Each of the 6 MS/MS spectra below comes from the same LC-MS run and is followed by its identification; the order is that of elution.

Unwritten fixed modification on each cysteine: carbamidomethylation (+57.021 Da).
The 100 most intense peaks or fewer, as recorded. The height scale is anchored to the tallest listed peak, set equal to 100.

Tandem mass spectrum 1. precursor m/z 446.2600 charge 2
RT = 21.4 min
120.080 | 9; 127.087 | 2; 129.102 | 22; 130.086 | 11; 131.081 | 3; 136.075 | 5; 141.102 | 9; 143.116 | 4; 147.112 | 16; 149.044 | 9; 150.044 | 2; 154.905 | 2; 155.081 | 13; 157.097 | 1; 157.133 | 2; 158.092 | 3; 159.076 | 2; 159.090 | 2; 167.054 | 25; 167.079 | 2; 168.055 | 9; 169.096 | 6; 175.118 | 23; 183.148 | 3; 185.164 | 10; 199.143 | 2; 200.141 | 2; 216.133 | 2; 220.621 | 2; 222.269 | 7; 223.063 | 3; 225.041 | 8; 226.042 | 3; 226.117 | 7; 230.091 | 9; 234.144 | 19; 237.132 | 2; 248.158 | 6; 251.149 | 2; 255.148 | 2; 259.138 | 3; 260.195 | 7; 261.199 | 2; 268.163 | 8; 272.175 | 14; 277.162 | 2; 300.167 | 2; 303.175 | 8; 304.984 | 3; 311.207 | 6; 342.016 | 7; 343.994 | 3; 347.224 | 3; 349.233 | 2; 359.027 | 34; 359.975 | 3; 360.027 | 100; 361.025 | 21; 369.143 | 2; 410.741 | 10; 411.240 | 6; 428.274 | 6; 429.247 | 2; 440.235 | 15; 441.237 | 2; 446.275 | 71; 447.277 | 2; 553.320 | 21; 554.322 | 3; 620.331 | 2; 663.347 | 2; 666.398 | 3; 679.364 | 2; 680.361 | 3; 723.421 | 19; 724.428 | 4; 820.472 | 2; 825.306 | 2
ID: APGILHGAR - almost certain, 99%
Fragment ions: a2 = 141.102, y1-NH3 = 158.092, b2 = 169.096, y1 = 175.118, y4++ = 220.621, b3 = 226.117, internal-PGI = 268.163, y5++ = 277.162, y3 = 303.175, y8++ = 410.741, y8++ iso1 = 411.240, y4 = 440.235, y4 iso1 = 441.237, y5 = 553.320, y5 iso1 = 554.322, y6 = 666.398, y7 = 723.421, y7 iso1 = 724.428, y8 = 820.472

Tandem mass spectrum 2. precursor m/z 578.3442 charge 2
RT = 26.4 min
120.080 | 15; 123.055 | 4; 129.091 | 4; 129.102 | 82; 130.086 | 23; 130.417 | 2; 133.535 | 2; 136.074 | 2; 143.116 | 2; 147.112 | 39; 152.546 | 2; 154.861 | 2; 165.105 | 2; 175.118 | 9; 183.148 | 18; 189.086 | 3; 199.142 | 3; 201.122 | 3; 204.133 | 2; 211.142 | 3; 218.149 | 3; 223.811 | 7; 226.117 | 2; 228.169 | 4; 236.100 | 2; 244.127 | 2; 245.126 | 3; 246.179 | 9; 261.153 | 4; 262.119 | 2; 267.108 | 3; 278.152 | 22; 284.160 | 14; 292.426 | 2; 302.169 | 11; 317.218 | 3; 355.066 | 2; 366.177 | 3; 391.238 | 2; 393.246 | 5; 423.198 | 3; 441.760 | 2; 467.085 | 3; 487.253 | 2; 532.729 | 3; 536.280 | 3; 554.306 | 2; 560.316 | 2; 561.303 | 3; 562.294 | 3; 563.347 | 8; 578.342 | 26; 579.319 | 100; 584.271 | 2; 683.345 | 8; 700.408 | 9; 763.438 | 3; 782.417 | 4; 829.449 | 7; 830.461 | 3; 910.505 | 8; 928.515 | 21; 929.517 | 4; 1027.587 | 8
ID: KVVEHGLFVK - almost certain, 99%
Fragment ions: imm. F = 120.080, y1-H2O = 129.102, y1-NH3 = 130.086, y1 = 147.112, b2-NH3 = 211.142, b2 = 228.169, y2 = 246.179, y3 = 393.246, internal-VEHG = 423.198, y5 = 563.347, prec++ = 578.342, y6 = 700.408, b7 = 763.438, y7 = 829.449, b8 = 910.505, y8 = 928.515, y8 iso1 = 929.517, y9 = 1027.587

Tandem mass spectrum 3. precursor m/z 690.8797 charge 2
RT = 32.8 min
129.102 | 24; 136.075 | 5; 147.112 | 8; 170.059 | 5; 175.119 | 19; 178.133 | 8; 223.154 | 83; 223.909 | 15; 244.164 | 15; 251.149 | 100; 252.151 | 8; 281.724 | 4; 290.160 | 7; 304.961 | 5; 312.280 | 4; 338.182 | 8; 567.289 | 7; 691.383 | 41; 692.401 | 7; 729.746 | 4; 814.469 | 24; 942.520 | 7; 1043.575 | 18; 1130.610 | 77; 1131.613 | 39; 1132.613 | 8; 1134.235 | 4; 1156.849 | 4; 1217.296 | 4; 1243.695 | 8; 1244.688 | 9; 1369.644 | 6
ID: HLSTGAPGVVSVTR - highly likely, 90%
Fragment ions: y1 = 175.119, a2 = 223.154, b2 = 251.149, b2 iso1 = 252.151, b3 = 338.182, b6 = 567.289, y8 = 814.469, y10 = 942.520, y11 = 1043.575, y12 = 1130.610, y12 iso1 = 1131.613, y12 iso2 = 1132.613, y13 = 1243.695, y13 iso1 = 1244.688

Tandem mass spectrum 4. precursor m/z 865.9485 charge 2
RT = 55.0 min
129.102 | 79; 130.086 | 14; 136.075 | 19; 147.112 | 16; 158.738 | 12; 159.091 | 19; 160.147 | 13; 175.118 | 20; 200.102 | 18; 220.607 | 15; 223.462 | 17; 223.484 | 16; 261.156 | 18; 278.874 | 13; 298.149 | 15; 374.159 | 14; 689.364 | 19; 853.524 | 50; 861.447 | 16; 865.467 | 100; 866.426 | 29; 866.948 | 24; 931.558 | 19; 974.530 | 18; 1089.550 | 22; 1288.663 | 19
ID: KWQAQDLATPQAFAR - highly likely, 90%
Fragment ions: imm. W = 159.091, y1 = 175.118, b2-NH3 = 298.149, y6 = 689.364, y8 = 861.447, y9 = 974.530, y10 = 1089.550, y12 = 1288.663

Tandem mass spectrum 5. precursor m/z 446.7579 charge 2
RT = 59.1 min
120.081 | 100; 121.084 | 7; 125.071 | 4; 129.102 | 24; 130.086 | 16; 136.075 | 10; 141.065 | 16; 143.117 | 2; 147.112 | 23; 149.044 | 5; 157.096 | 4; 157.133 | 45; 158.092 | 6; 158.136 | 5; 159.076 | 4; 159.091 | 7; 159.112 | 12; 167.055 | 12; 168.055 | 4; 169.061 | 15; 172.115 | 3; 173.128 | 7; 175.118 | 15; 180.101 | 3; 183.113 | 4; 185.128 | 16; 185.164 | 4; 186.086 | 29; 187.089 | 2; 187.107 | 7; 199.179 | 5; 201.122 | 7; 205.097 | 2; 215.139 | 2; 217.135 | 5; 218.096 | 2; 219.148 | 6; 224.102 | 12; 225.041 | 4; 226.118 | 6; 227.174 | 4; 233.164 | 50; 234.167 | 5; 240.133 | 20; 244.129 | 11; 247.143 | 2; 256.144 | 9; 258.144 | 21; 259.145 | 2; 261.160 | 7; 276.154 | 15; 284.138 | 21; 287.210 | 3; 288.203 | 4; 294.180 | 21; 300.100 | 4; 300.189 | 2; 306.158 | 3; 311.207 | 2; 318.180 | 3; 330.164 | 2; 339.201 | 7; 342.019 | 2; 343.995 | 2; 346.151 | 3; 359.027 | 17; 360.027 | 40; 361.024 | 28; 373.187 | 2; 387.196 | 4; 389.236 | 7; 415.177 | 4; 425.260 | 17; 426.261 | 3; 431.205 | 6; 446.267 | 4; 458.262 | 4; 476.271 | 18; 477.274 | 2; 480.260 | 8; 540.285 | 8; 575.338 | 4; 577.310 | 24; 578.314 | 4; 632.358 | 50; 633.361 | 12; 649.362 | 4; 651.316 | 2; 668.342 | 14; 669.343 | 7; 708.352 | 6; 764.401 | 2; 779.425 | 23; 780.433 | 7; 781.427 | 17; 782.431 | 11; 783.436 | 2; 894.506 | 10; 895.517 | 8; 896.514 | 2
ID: LFGVSLEK - almost certain, 99%
Fragment ions: imm. F = 120.081, imm. F iso1 = 121.084, y1-H2O = 129.102, y1-NH3 = 130.086, y1 = 147.112, internal-GVS-H2O = 226.118, a2 = 233.164, a2 iso1 = 234.167, internal-GVS = 244.129, y2-H2O = 258.144, y2-H2O iso1 = 259.145, b2 = 261.160, y2 = 276.154, internal-VSL = 300.189, b3 = 318.180, internal-SLE = 330.164, y3 = 389.236, y4-H2O = 458.262, y4 = 476.271, y4 iso1 = 477.274, y5 = 575.338, y6 = 632.358, y6 iso1 = 633.361, y7 = 779.425, y7 iso1 = 780.433
Probably mixed in: ALASVLLQDHIR/3 at m/z 445.93, with y1 = 175.118, b2 = 185.128, y2 = 288.203, y3 = 425.260, y4 = 540.285, y5 = 668.342, y6 = 781.427, y7 = 894.506

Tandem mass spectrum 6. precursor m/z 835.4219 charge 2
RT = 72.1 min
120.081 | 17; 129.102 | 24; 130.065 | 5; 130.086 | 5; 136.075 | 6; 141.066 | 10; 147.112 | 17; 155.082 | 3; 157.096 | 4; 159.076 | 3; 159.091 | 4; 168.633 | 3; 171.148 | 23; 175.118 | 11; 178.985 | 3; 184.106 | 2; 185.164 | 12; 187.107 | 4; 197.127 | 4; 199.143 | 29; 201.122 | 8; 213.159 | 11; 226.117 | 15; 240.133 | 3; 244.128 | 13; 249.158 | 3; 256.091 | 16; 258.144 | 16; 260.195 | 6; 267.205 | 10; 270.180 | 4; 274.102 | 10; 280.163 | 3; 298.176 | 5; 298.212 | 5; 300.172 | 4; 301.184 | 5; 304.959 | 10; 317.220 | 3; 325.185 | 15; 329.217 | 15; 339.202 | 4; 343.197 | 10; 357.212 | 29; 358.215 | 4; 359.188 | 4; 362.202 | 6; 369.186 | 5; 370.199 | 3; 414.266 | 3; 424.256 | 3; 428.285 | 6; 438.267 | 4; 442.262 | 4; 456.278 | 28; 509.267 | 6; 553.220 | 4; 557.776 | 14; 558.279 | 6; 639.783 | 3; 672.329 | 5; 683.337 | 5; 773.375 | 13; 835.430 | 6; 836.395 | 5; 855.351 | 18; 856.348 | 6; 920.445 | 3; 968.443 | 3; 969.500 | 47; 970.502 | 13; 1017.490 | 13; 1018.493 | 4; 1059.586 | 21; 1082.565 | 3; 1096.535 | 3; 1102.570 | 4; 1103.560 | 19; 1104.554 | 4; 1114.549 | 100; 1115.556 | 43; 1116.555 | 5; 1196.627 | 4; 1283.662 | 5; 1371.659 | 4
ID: GTDLSNLPVTYFSQK - almost certain, 99%
Fragment ions: imm. F = 120.081, y1-H2O = 129.102, y1-NH3 = 130.086, imm. Y = 136.075, b2-H2O = 141.066, y1 = 147.112, b2 = 159.076, b3-H2O = 256.091, y2-NH3 = 258.144, b3 = 274.102, internal-PVT-H2O = 280.163, internal-PVT = 298.176, internal-NLP = 325.185, y3 = 362.202, internal-NLPV = 424.256, y4 = 509.267, y5 = 672.329, b7-H2O = 683.337, y6 = 773.375, y8 = 969.500, y8 iso1 = 970.502, y10 = 1196.627, y11 = 1283.662

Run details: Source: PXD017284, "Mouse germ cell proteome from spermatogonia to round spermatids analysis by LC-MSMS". The sample was prepared from Mus musculus. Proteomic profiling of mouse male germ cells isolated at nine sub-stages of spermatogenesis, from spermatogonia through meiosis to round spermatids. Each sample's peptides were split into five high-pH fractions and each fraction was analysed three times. Conditions of this sample: material: male germ cells; fraction: fraction 4. Peptides were generated by digestion with trypsin. Tandem mass spectra were obtained on Q Exactive HF by means of HCD fragmentation.